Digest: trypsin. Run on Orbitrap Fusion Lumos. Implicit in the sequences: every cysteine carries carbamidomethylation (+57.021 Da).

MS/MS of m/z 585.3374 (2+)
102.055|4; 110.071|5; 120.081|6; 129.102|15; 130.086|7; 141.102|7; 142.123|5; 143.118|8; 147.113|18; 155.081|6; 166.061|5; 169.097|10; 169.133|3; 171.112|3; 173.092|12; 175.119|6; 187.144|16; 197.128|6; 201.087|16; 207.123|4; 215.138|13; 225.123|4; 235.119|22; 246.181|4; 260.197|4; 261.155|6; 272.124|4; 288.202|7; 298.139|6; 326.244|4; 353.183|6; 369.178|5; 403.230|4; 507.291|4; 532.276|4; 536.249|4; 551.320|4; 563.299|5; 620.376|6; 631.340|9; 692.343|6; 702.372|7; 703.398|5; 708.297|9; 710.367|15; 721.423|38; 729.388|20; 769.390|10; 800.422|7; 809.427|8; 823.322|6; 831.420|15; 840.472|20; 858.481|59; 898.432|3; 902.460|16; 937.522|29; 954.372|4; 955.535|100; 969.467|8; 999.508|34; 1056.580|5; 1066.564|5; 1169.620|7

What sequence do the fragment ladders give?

With m/z 585.3374 and charge 2+, the precursor has a neutral mass of 1168.660 Da.

y ions in order from the C-terminus, measured from water plus a proton (19.018):
y1 147.113: +128.095 = K
y2 246.181: +99.068 = V
y4 507.291: +261.110 = a gap that may be F + N (this step gives no order)
y5 620.376: +113.085 = L/I
y6 721.423: +101.047 = T
y7 858.481: +137.058 = H
y8 955.535: +97.054 = P
y9 1056.580: +101.045 = T
Last y ion to whole peptide (MH+): 113.09 = L/I

These steps get as far as LTPHTL[261.110]VK, leaving the gaps open. Leu and Ile weigh the same, so both are written L.

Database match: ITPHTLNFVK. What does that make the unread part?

NF weighs 261.111, for the gap of 261.110.
Peptide mass: 1168.660 Da (calculated).

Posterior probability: 0.99
Fragment ions:
ion	m/z
y8	955.535
y7	858.481
y6	721.423
y8-H2O	937.522
int. PH	235.119
y7-H2O	840.472
y1	147.113
a2	187.144
y1-H2O	129.102
b2	215.138
y1-NH3	130.086
b2-H2O	197.128
y5	620.376
immonium F	120.081
immonium H	110.071
y9	1056.580
y2	246.181
int. PH-CO	207.123
y4	507.291